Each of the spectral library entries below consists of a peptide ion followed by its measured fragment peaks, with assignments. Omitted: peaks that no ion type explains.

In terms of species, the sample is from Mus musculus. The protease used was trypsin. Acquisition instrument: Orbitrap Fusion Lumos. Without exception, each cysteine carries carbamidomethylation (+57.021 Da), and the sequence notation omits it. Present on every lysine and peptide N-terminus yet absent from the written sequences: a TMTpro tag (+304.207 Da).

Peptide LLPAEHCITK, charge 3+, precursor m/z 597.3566
110.072 [999] immonium H
305.216 [189] cleaved tag
390.308 [75] a1
418.300 [299] b1
451.323 [188] y1
483.289 [54] b6++
483.791 [55] b6++ isotope
531.384 [402] b2
552.374 [250] y2
665.459 [135] y3
699.476 [131] b4
800.525 [75] a5
825.487 [112] y4
828.514 [336] b5
Confidence: 0.99

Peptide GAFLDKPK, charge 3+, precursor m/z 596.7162
120.081 [999] immonium F
305.216 [609] cleaved tag
433.273 [195] b2
451.324 [636] y1
548.376 [751] y2
580.347 [143] b3
693.425 [126] b4
808.463 [273] b5
Confidence: 0.99